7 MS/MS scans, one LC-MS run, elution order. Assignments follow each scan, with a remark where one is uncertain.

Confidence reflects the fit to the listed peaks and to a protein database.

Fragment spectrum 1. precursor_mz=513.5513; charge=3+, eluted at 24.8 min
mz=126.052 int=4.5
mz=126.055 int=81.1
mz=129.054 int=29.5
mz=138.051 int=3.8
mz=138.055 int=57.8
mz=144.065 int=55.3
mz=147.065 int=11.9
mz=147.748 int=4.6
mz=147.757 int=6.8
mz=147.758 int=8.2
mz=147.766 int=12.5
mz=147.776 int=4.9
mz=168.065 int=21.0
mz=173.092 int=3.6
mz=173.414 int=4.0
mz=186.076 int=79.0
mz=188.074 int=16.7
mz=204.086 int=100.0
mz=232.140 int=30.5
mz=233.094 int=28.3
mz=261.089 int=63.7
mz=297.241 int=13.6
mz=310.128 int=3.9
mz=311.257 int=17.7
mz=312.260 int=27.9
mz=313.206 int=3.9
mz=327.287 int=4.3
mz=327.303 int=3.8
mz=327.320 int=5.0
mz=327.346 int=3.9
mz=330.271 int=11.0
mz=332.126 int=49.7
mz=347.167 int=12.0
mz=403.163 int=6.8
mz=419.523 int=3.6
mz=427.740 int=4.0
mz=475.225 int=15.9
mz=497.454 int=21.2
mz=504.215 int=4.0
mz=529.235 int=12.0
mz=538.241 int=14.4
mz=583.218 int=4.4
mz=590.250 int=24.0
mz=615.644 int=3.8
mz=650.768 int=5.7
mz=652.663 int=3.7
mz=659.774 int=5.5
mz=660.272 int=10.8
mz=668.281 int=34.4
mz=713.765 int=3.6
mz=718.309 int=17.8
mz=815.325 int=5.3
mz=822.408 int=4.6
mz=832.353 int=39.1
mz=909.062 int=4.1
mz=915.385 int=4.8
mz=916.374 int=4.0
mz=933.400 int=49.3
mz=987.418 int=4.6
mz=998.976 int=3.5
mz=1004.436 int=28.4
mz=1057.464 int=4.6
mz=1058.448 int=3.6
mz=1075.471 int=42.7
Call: MEAAT(O-HexNAc1)NQDQDGR (prob. 0.90)
Peaks accounted for: 204.086: HexNAc | 186.076: HexNAc-H2O | 261.089: b2 | 138.055: HexNAc fragment | 144.065: HexNAc fragment | 332.126: b3 | 933.400: y8 | 1075.471: y10 | 832.353: y7 | 668.281: Y0^2 | 232.140: y2 | 1004.436: y9 | 233.094: a2 | 590.250: y5 | 168.065: HexNAc-2H2O | 718.309: y6 | 475.225: y4 | 538.241: y10^2 | 347.167: y3 | 529.235: y10-H2O^2 | 403.163: b4 | 815.325: y7-NH3 | 915.385: y8-H2O | 1057.464: y10-H2O | 987.418: y9-NH3 | 916.374: y8-NH3 | 504.215: b5 | 1058.448: y10-NH3 | 173.092: AT internal

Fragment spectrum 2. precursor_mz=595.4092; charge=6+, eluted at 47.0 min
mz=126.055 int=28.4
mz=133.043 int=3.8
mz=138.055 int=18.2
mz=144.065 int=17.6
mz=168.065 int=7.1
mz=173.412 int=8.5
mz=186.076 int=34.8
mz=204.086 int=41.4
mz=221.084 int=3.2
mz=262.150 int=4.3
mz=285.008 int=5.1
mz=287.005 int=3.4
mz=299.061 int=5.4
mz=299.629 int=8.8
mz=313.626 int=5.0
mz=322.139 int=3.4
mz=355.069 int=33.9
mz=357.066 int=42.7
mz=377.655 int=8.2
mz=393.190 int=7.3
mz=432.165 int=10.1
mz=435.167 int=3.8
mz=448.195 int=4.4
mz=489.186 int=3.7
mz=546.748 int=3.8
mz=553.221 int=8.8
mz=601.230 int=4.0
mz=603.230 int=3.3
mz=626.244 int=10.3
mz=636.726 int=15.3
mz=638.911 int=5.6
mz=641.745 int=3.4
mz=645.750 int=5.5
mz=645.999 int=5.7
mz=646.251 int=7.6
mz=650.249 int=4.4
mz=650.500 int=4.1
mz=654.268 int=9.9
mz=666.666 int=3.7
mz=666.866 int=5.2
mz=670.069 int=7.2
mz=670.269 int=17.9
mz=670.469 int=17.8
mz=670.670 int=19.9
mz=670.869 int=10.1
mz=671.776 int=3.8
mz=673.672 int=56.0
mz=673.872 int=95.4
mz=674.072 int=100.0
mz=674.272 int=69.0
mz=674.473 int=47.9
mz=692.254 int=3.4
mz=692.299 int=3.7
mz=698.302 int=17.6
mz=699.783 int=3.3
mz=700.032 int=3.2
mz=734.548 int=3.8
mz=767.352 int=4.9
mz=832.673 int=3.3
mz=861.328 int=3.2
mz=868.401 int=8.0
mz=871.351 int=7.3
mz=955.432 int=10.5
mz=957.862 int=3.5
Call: RC(cam)DGHQDC(cam)QDGRDEANC(cam)PTHSTLTC(cam)MSR plus O-linked sugar of composition HexNAc1 (+203.079 Da), site not determined (prob. 0.90)
Peaks accounted for: 674.072: Y0^5 M+2 | 673.872: Y0^5 M+1 | 674.272: Y0^5 M+3 | 673.672: Y0^5 | 204.086: HexNAc | 186.076: HexNAc-H2O | 138.055: HexNAc fragment | 144.065: HexNAc fragment | 698.302: y18^3 | 636.726: b10^2 | 955.432: y8 | 626.244: b5 | 432.165: b3 | 654.268: y5 | 553.221: y4 | 377.655: b6^2 | 868.401: y7 | 393.190: y3 | 168.065: HexNAc-2H2O | 638.911: b16^3 | 313.626: b5^2 | 767.352: y6 | 262.150: y2 | 435.167: b7^2 | 133.043: C(cam) immonium | 546.748: y9^2 | 489.186: b4 | 957.862: b16^2 | 692.254: b17^3 | 832.673: y21^3

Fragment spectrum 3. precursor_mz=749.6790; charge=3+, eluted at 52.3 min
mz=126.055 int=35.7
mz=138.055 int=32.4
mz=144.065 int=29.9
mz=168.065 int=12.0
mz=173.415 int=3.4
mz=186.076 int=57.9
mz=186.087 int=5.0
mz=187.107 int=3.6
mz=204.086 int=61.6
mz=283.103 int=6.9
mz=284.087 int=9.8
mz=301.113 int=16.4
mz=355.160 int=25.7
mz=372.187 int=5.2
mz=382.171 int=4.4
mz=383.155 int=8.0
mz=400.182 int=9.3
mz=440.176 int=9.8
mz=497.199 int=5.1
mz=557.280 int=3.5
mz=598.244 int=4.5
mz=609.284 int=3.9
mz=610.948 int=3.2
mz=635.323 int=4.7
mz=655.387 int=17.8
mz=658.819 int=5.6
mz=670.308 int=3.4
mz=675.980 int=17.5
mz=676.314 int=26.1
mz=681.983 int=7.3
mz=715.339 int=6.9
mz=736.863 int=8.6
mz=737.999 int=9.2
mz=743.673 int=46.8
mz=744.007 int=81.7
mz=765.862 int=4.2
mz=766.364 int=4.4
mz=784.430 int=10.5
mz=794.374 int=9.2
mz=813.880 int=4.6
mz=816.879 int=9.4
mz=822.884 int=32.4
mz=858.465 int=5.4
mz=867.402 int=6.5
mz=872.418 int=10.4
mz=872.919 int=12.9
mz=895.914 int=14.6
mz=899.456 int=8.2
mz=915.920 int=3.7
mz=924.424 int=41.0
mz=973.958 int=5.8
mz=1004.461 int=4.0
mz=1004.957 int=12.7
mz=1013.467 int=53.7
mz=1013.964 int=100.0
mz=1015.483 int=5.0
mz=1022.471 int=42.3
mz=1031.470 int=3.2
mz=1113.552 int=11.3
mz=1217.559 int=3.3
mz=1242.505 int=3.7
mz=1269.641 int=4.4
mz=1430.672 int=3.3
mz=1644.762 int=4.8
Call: QGDVGGTC(cam)GVVDDEPRPTGK plus O-linked sugar of composition HexNAc1 (+203.079 Da), site not determined (prob. 0.90)
Peaks accounted for: 204.086: HexNAc | 186.076: HexNAc-H2O | 1022.471: Y0^2 | 138.055: HexNAc fragment | 822.884: y16^2 | 144.065: HexNAc fragment | 655.387: y6 | 301.113: b3 | 872.919: y17^2 M+1 | 168.065: HexNAc-2H2O | 1113.552: y10 | 784.430: y7 | 872.418: y17^2 | 284.087: b3-NH3 | 440.176: b5-NH3 | 400.182: b4 | 794.374: y15^2 | 899.456: y8 | 383.155: b4-NH3 | 681.983: Y0^3 | 715.339: y13^2 | 283.103: b3-H2O | 372.187: a4 | 497.199: b6-NH3 | 186.087: b2 | 1644.762: y16 | 635.323: y12^2 | 813.880: y16-H2O^2 | 598.244: b7-NH3 | 382.171: b4-H2O | 1269.641: y12 | 766.364: y14^2 M+1 | 765.862: y14^2 | 1242.505: b13-H2O | 187.107: y2-NH3 | 557.280: y10^2

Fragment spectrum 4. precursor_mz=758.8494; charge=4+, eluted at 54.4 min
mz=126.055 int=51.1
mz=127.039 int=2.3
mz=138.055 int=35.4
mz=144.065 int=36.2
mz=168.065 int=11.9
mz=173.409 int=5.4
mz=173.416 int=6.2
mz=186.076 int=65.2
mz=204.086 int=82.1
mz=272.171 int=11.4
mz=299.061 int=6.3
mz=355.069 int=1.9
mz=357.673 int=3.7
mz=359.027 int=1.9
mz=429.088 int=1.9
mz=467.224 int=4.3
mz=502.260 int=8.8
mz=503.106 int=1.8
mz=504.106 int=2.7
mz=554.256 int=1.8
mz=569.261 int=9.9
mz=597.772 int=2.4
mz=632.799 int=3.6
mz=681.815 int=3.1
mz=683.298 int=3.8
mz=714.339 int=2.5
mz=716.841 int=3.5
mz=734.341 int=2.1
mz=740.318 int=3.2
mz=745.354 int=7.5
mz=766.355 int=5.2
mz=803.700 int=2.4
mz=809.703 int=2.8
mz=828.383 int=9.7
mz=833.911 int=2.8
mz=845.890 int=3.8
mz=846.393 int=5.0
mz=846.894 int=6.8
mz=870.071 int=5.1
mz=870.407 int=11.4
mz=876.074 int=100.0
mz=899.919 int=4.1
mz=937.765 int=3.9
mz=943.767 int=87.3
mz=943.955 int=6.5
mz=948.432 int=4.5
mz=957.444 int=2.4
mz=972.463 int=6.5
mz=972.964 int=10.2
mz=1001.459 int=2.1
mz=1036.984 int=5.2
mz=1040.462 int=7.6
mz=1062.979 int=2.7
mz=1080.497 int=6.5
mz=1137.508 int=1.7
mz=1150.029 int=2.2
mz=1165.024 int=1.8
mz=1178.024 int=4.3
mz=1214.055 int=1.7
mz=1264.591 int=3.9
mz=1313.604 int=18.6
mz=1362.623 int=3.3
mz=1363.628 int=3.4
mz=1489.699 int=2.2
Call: SLEHSEGPVGRDPAGPPDGGPDTEPR and O-linked sugar of composition HexNAc2 (+406.159 Da), position not fixed by the fragments (prob. 0.90)
Peaks accounted for: 876.074: Y0^3 | 943.767: Y1^3 | 204.086: HexNAc | 186.076: HexNAc-H2O | 144.065: HexNAc fragment | 138.055: HexNAc fragment | 1313.604: Y0^2 | 168.065: HexNAc-2H2O | 272.171: y2 | 972.964: y20^2 M+1 | 569.261: y11^2 | 828.383: y8 | 502.260: y4 | 1040.462: y10 | 745.354: b15^2 | 846.894: y17^2 M+2 | 1080.497: y22^2 | 943.955: y19^2 | 972.463: y20^2 | 766.355: y23^3 | 1036.984: y21^2 | 846.393: y17^2 M+1 | 948.432: b20-NH3^2 | 467.224: b4 | 1178.024: b24^2 | 899.919: b18^2 | 1264.591: b12 | 683.298: b6 | 845.890: y17^2 | 357.673: y6^2 | 632.799: b12^2 | 716.841: b14^2 | 1363.628: y14 M+1 | 1362.623: y14 | 740.318: b7 | 681.815: y14^2 | 1062.979: b22^2 | 714.339: y6 | 597.772: y12^2 | 1489.699: b15 | 554.256: b5 | 1137.508: y11

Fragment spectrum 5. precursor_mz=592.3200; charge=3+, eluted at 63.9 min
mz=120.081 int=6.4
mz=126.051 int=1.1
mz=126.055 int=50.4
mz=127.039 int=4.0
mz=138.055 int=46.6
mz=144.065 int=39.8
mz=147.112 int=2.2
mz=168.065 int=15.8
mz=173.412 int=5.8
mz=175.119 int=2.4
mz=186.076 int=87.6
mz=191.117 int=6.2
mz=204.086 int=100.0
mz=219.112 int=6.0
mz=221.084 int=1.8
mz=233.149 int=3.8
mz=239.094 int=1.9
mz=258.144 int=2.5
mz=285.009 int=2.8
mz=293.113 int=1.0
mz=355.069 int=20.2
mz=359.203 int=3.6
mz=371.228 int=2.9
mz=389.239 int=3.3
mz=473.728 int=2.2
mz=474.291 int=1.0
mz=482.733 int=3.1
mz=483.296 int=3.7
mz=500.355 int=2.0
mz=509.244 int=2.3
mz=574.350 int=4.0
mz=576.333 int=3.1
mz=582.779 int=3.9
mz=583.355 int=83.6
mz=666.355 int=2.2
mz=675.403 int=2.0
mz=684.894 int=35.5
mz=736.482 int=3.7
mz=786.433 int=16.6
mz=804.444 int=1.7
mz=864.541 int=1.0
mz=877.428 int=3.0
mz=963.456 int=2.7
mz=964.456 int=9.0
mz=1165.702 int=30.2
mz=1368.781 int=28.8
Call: LSTQHVVLLR, carrying O-linked sugar of composition HexNAc3 (+609.238 Da) at an undetermined site (prob. 0.90)
Peaks accounted for: 204.086: HexNAc | 186.076: HexNAc-H2O | 583.355: Y0^2 | 138.055: HexNAc fragment | 144.065: HexNAc fragment | 684.894: Y1^2 | 1165.702: Y0 | 1368.781: Y1 | 168.065: HexNAc-2H2O | 483.296: y8^2 | 736.482: y6 | 389.239: Y0^3 | 175.119: y1 | 666.355: b6 | 500.355: y4 | 864.541: y7 | 474.291: y8-H2O^2

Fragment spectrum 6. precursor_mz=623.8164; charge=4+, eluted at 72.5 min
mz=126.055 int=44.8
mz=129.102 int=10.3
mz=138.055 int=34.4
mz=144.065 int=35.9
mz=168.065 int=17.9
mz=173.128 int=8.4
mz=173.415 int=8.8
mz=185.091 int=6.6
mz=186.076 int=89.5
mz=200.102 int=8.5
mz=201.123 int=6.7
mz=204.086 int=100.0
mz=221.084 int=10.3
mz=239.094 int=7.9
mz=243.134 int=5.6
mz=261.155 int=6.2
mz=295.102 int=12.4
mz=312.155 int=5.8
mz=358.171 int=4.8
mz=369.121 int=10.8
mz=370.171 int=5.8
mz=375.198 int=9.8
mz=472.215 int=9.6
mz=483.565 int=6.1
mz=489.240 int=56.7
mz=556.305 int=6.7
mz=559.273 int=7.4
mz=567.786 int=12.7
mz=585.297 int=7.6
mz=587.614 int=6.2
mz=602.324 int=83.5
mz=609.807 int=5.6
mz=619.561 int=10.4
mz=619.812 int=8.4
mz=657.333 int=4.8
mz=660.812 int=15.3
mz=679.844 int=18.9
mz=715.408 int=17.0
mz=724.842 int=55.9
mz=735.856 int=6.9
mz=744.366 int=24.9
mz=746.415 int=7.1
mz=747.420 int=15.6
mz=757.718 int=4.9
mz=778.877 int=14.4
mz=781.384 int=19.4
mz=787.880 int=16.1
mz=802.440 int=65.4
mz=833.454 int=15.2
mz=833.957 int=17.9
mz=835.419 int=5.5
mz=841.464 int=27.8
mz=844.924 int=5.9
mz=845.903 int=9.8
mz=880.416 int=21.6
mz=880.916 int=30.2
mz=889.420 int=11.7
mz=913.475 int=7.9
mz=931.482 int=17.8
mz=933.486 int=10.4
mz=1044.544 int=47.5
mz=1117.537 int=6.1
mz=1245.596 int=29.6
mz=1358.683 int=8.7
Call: unknown

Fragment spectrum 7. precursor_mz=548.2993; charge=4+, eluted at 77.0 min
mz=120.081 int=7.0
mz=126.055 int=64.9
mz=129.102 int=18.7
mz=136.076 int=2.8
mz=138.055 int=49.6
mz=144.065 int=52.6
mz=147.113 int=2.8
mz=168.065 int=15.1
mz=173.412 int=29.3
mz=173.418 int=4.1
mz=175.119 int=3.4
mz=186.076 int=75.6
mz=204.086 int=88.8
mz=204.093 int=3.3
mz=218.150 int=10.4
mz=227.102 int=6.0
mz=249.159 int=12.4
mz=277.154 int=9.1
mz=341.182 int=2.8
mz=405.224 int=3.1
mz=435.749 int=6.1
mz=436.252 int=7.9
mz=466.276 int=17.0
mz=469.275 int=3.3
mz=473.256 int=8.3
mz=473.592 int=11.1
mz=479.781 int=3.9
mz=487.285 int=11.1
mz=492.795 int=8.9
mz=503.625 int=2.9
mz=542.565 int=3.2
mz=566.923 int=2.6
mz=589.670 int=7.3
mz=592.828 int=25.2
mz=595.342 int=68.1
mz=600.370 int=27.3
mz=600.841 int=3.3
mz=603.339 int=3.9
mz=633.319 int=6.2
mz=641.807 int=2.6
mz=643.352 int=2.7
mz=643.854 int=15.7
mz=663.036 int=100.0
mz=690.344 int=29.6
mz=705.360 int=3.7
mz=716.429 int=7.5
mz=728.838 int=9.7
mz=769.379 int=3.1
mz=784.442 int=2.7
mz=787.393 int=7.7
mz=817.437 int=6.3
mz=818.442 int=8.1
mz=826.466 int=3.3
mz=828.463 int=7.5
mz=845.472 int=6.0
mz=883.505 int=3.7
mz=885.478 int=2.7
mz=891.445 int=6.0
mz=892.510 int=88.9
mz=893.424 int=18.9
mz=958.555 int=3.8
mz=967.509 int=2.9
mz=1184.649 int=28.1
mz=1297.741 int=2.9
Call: KSATVIPEIEGIKAEAK + O-linked sugar of composition HexNAc2 (+406.159 Da) (site open) (prob. 0.90)
Peaks accounted for: 663.036: Y1^3 | 892.510: Y0^2 | 204.086: HexNAc | 186.076: HexNAc-H2O | 595.342: Y0^3 | 144.065: HexNAc fragment | 138.055: HexNAc fragment | 1184.649: y11 | 600.370: b6 | 592.828: y11^2 | 129.102: y1-H2O | 466.276: y13^3 | 168.065: HexNAc-2H2O | 487.285: b5 | 218.150: y2 | 716.429: y7 | 828.463: y16^2 | 845.472: y8 | 227.102: PE internal | 479.781: y9^2 | 958.555: y9 | 469.275: b5-H2O | 826.466: b8 | 405.224: b8-NH3^2 | 1297.741: y12 | 147.113: y1

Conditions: Source species: Homo sapiens. The sample: material: cells; extract: tryptic digest, VVA lectin enrichment (Tn glycopeptides). Proteins were proteolysed with trypsin. Note that the data were acquired on Orbitrap Fusion with HCD fragmentation.